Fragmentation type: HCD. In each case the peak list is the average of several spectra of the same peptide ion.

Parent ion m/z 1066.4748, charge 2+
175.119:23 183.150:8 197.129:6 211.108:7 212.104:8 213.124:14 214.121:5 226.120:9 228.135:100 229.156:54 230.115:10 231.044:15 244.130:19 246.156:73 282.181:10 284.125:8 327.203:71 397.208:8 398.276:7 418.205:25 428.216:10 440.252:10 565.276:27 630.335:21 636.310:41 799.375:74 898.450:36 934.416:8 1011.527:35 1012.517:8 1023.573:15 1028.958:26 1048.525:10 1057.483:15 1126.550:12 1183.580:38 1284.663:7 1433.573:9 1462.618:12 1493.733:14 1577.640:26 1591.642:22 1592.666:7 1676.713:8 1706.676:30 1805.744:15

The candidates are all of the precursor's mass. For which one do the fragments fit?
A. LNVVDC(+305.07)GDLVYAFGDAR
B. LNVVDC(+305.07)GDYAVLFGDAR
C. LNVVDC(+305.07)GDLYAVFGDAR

A fits best.

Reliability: 0.99
Fragment assignments: y1 = 175.119; b2-NH3 = 211.108; int. NV = 214.121; b2 = 228.135; y2 = 246.156; b3 = 327.203; y4 = 418.205; int. NVVD = 428.216; y5 = 565.276; y6 = 636.310; y7 = 799.375; y8 = 898.450; y9 = 1011.527; y9 13C = 1012.517; y10 = 1126.550; y11 = 1183.580; y12 = 1591.642; y12 13C = 1592.666; y13 = 1706.676; y14 = 1805.744